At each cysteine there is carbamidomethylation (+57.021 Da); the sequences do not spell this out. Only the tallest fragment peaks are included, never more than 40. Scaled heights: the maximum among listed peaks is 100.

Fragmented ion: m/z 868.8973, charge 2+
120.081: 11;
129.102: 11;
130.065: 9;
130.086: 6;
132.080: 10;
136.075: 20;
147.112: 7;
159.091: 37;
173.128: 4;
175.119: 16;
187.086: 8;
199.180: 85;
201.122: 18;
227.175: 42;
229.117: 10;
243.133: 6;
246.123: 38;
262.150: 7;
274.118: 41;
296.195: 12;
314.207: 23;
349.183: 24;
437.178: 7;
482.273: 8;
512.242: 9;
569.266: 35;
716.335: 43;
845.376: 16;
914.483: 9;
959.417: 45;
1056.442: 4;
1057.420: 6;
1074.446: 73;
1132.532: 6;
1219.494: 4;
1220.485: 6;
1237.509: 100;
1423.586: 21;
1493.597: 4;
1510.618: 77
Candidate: LISWYDNEFGYSSR
Conf.: 99%
Modified residues: none | Monoisotopic mass: 1735.7842 Da | Matched intensity: 91% | Bonds covered: 12 of 13 | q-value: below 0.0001 | Protein: Glyceraldehyde-3-phosphate dehydrogenase (100118170, A0A7M7QU19) | Position in protein: 309-322 | Neutral mass: 1735.780 Da
Fragment matches:
120.081: 11 [F immonium];
129.102: 11 [unknown];
130.065: 9 [unknown];
130.086: 6 [unknown];
132.080: 10 [unknown];
136.075: 20 [Y immonium];
147.112: 7 [unknown];
159.091: 37 [W immonium];
173.128: 4 [IS-CO internal];
175.119: 16 [y1];
187.086: 8 [unknown];
199.180: 85 [a2];
201.122: 18 [IS internal];
227.175: 42 [b2];
229.117: 10 [unknown];
243.133: 6 [unknown];
246.123: 38 [SW-CO internal];
262.150: 7 [y2];
274.118: 41 [SW internal];
296.195: 12 [b3-H2O];
314.207: 23 [b3];
349.183: 24 [y3];
437.178: 7 [SWY internal];
482.273: 8 [b4-H2O];
512.242: 9 [y4];
569.266: 35 [y5];
716.335: 43 [y6];
845.376: 16 [y7];
914.483: 9 [unknown];
959.417: 45 [y8];
1056.442: 4 [y9-H2O];
1057.420: 6 [y9-NH3];
1074.446: 73 [y9];
1132.532: 6 [unknown];
1219.494: 4 [y10-H2O];
1220.485: 6 [y10-NH3];
1237.509: 100 [y10];
1423.586: 21 [y11];
1493.597: 4 [y12-NH3];
1510.618: 77 [y12]

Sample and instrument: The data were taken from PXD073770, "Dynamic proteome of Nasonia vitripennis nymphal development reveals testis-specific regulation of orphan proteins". The sample was taken from Nasonia vitripennis. Enzymatic digestion was performed using trypsin. Instrument of acquisition: Q Exactive HF.